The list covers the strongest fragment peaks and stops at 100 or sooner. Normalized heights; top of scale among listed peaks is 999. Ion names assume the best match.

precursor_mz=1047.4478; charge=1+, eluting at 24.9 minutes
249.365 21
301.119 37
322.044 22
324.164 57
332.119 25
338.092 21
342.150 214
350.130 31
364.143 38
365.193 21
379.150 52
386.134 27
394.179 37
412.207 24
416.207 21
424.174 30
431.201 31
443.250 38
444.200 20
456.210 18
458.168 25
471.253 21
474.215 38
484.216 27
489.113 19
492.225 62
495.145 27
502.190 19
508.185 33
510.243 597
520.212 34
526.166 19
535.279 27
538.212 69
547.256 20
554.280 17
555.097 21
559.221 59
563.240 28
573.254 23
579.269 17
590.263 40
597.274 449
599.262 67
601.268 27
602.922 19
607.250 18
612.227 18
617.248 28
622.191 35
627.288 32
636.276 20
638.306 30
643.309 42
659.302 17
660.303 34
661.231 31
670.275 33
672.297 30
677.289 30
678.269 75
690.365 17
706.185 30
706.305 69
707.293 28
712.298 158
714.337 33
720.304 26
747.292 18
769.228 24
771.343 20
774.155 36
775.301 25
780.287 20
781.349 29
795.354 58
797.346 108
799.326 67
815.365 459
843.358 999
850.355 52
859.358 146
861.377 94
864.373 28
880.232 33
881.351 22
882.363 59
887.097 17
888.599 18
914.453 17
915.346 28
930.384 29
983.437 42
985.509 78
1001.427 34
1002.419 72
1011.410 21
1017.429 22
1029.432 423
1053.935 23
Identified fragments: 342.15 -> y2, 510.24 -> y4, 597.27 -> y5, 712.30 -> y6, 859.36 -> y7, 538.21 -> b5, 706.31 -> b7, 843.36 -> b8, 492.23 -> y4-H2O, 579.27 -> y5-H2O, 617.25 -> b6-H2O, 815.37 -> a8, 1029.43 -> p-H2O, 332.12 -> internal FDS-H2O, 350.13 -> internal FDS, 364.14 -> internal TFD
First choice: STFDSPAHW (confidence 0.99)
PTMs: none; Calculated monoisotopic mass: 1046.4458 Da; Error: -5.0 ppm; Matched intensity: 58%; Backbone bonds with an ion: 6 of 8; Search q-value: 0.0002; Protein: Epidermal growth factor receptor (EGFR, P00533); Location: 1149-1157; Organism: Homo sapiens; Precursor neutral mass: 1046.441 Da; Order taken from the database: S1-T2, P6-A7

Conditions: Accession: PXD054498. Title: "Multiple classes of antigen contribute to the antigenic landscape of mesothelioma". The sample material stems from Homo sapiens. Conditions of this sample: material: pleural effusion cells; clinical group: epithelioid malignant pleural mesothelioma; extract: HLA class I peptides (W6/32 immunoprecipitation). No enzymatic digestion preceded the measurement of these peptides. Measurements were performed with Bruker Daltonics timsTOF series as the instrument.